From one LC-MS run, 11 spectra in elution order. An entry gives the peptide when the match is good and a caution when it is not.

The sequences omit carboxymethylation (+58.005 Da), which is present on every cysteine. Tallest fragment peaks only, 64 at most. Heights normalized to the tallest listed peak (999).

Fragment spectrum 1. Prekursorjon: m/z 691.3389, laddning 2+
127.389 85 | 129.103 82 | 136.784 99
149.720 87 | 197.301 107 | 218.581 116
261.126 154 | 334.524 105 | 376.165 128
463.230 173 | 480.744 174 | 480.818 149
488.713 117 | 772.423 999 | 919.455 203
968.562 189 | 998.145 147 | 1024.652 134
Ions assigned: y(7) (772.423); y(8) (919.455); b(4) (463.230); y(1)-H2O (129.103); int(M(ox)I) (261.126)
Peptide call: TTM(ox)IM(ox)PSALQEK
Confidence: weak
Could also be: none
Neutral mass: 1380.663 Da

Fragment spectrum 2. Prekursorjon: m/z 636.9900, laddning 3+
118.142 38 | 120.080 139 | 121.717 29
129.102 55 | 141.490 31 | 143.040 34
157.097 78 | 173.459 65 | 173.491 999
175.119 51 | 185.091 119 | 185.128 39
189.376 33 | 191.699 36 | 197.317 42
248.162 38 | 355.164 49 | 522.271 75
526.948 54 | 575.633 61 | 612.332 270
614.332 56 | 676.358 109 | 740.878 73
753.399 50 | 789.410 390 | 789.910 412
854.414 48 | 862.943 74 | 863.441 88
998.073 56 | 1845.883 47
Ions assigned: y(1) (175.119); y(12)++ (612.332); y(13)++ (676.358); y(14)++ (740.878); y(15)++ (789.410); y(16)++ (862.943); y(16)+++ (575.633); b(2) (185.091); b(8) (854.414); a(2) (157.097); int(PEQ) (355.164); F immonium (120.080); y(15)++ isotope (789.910); y(16)++ isotope (863.441)
Peptide call: SPFPEQPAVSAGERPPSR
Confidence: strong
Could also be: none
Formula: C83H129N25O27 | Neutral mass: 1907.948 Da

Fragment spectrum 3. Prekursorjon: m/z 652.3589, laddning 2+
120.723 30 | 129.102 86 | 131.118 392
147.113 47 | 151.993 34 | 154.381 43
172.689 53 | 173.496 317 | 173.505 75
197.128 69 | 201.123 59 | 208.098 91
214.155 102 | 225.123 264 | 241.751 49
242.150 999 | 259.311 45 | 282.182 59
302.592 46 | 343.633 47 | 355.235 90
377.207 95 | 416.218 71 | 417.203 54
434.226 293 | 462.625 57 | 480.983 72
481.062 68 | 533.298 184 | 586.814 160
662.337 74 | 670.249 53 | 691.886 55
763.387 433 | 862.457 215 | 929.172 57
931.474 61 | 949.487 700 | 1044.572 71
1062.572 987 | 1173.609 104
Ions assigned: y(1) (147.113); y(3) (377.207); y(4) (434.226); y(5) (533.298); y(6) (662.337); y(7) (763.387); y(8) (862.457); y(9) (949.487); y(10) (1062.572); b(2) (242.150); b(3) (355.235); y(1)-H2O (129.102); y(4)-H2O (416.218); y(4)-NH3 (417.203); y(9)-H2O (931.474); y(11)-NH3 (1173.609); y(11)-H2O++ (586.814); b(2)-NH3 (225.123); a(2) (214.155); int(LS) (201.123)
Peptide call: LQLSVTEVGTEK
Confidence: very strong
Could also be: none
Formula: C56H98N14O21 | Neutral mass: 1302.703 Da

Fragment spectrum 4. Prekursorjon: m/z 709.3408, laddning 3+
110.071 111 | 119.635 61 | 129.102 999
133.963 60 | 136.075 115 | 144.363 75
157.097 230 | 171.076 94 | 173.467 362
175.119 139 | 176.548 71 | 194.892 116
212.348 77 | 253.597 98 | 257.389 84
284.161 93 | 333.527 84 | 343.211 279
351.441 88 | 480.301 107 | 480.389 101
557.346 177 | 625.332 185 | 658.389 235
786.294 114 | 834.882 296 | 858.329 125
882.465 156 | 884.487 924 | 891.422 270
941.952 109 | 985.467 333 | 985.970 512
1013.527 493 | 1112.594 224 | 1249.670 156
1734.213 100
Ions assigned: y(1) (175.119); y(3) (343.211); y(5) (557.346); y(6) (658.389); y(8) (884.487); y(9) (1013.527); y(10) (1112.594); y(11) (1249.670); y(11)++ (625.332); y(14)++ (834.882); y(15)++ (891.422); y(16)++ (941.952); y(17)++ (985.467); b(2) (157.097); a(2) (129.102); H immonium (110.071); y(17)++ isotope (985.970)
Peptide call: GVSTLCEEHVEPETTLPAR
Confidence: very strong
Could also be: none
Formula: C89H144N24O34S | Neutral mass: 2125.001 Da

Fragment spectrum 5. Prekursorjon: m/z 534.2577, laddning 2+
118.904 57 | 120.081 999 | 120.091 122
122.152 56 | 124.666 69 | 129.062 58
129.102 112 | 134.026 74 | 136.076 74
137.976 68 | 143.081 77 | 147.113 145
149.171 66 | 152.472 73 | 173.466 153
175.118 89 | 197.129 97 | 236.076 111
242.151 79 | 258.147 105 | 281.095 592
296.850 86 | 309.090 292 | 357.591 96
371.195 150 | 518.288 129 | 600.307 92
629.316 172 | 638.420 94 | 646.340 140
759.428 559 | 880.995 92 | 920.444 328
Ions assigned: y(1) (147.113); y(4) (518.288); y(5) (646.340); y(6) (759.428); y(7) (920.444); b(2) (309.090); y(1)-H2O (129.102); y(2)-H2O (258.147); y(5)-NH3 (629.316); a(2) (281.095); int(IQ) (242.151); int(IQE) (371.195); F immonium (120.081)
Peptide call: FCIQEIEK
Confidence: very strong
Could also be: none
Formula: C47H74N10O16S | Neutral mass: 1066.501 Da

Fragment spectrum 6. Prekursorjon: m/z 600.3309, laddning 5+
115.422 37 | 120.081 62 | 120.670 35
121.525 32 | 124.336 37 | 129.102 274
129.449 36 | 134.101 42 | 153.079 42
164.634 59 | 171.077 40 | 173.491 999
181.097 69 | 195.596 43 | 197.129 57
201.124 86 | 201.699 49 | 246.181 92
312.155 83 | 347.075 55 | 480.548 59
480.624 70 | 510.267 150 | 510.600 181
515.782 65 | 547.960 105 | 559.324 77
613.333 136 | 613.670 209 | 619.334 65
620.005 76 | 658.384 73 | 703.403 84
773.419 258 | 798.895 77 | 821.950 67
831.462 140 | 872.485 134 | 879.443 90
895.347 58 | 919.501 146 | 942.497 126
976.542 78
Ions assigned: y(2) (246.181); y(6) (703.403); y(27)+++ (919.501); b(9) (831.462); b(15)+++ (510.267); b(16)+++ (547.960); b(18)+++ (619.334); y(1)-H2O (129.102); b(19)-NH3++ (976.542); b(15)+++ isotope (510.600)
Peptide call: KISGSVTSAKPGYHDIITIPTGATNIEVK
Confidence: strong
Could also be: none
Formula: C133H221N35O43 | Neutral mass: 2996.618 Da

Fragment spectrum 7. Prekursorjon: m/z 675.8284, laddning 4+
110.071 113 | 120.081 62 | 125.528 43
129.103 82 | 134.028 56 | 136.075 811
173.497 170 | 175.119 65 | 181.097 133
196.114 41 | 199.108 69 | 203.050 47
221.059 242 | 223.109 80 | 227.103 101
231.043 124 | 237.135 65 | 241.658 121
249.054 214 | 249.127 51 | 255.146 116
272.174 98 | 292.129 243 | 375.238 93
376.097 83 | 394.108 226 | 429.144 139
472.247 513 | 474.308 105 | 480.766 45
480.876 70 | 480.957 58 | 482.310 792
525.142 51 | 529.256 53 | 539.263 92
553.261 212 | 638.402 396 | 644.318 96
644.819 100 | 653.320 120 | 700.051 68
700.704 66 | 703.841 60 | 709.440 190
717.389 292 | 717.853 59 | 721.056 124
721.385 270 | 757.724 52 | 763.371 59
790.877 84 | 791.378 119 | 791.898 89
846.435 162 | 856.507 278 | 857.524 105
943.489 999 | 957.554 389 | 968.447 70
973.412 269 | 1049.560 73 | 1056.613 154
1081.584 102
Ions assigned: y(1) (175.119); y(2) (272.174); y(4) (482.310); y(4)++ (241.658); y(6) (638.402); y(7) (709.440); y(8) (856.507); y(9) (957.554); y(10) (1056.613); y(20)+++ (721.056); b(2) (249.054); y(2)-NH3 (255.146); b(2)-H2O (231.043); b(3)-H2O (394.108); a(1) (134.028); a(2) (221.059); int(PT-H2O) (181.097); int(PT) (199.108); int(VH) (237.135); int(YQ) (292.129); H immonium (110.071); F immonium (120.081); Y immonium (136.075); y(20)+++ isotope (721.385)
Peptide call: CSYQPTM(ox)EGVHTVHVTFAGVPIPR
Confidence: strong
Could also be: none
Formula: C119H182N32O36S2 | Neutral mass: 2699.284 Da

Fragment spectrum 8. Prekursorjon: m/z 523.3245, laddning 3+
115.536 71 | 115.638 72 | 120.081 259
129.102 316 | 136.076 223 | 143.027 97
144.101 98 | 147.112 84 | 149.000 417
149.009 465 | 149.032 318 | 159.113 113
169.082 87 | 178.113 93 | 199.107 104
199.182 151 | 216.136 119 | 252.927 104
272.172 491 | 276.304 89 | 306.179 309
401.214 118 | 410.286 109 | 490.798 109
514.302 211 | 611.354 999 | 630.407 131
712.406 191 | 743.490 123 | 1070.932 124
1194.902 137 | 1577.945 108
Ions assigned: y(2) (272.172); y(3) (401.214); y(4) (514.302); y(5) (611.354); y(5)++ (306.179); y(6) (712.406); b(7) (743.490); a(2) (199.182); int(TP) (199.107); F immonium (120.081)
Peptide call: IIKLFGALTPLEPR
Confidence: strong
Could also be: none
Formula: C75H126N18O18 | Neutral mass: 1566.952 Da

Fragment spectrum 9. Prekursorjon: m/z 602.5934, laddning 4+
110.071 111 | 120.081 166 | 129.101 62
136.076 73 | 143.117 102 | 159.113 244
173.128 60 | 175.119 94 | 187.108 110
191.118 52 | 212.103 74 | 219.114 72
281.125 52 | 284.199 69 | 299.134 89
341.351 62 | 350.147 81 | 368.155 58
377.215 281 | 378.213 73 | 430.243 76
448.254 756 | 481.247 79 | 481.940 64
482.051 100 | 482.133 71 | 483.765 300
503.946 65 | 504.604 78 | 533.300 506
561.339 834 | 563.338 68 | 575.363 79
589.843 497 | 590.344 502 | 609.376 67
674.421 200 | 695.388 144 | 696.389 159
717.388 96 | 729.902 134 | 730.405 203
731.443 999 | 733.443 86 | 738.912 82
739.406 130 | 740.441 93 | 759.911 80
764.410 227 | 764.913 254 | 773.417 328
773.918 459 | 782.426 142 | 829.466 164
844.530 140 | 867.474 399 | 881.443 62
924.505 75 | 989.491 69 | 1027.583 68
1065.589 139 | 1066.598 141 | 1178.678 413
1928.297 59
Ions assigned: y(1) (175.119); y(3) (377.215); y(4) (448.254); y(5) (561.339); y(6) (674.421); y(7) (731.443); y(8) (844.530); b(7) (829.466); b(8)++ (483.765); b(9) (1065.589); b(9)++ (533.300); b(10) (1178.678); b(10)++ (589.843); b(12)++ (695.388); b(13)++ (738.912); b(14)++ (782.426); b(16)++ (867.474); b(20)++ (1066.598); y(4)-H2O (430.243); b(13)-H2O++ (729.902); b(14)-H2O++ (773.417); b(14)-NH3++ (773.918); int(PN) (212.103); int(PNS-H2O) (281.125); int(IGI) (284.199); int(PNS) (299.134); H immonium (110.071); b(10)++ isotope (590.344); b(13)-H2O++ isotope (730.405)
Peptide call: RLCTLALHVLPNSSIGILATTR
Confidence: very strong
Could also be: none
Formula: C105H183N31O31S | Neutral mass: 2406.344 Da

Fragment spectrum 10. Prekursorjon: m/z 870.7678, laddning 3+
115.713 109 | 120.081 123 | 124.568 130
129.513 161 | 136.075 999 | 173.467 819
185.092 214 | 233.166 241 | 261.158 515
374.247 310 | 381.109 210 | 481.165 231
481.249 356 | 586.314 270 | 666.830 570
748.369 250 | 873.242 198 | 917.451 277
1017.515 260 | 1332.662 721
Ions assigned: y(12) (1332.662); y(12)++ (666.830); y(13)++ (748.369); b(2) (261.158); b(3) (374.247); b(8) (917.451); a(2) (233.166); int(PS) (185.092); F immonium (120.081); Y immonium (136.075)
Peptide call: IFLIDCPGVVYPSEDSETDIVLK
Confidence: weak
Could also be: none
Neutral mass: 2609.282 Da

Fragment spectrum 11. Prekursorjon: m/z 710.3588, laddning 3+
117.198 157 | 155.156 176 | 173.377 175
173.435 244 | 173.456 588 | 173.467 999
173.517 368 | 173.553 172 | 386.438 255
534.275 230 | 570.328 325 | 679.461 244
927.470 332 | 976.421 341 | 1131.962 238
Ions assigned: y(8) (976.421); b(5) (570.328); b(8) (927.470)
Peptide call: TIQQVIEDIIANQEEEEK
Confidence: weak
Could also be: none
Neutral mass: 2128.055 Da

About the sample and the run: The biological material was derived from Homo sapiens. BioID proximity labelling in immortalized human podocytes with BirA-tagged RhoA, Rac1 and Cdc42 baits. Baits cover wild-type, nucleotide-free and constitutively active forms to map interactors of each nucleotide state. Doxycycline-induced BirA-Rho GTPase, 50 uM biotin 16 h, RIPA lysis, streptavidin pulldown, gel stacking band, trypsin digestion, nanoLC 3 h gradient, Orbitrap Fusion HCD, Mascot search. Experimental condition: material: immortalized podocytes, streptavidin pulldown. Digest: trypsin. Note that the instrument was Orbitrap Fusion.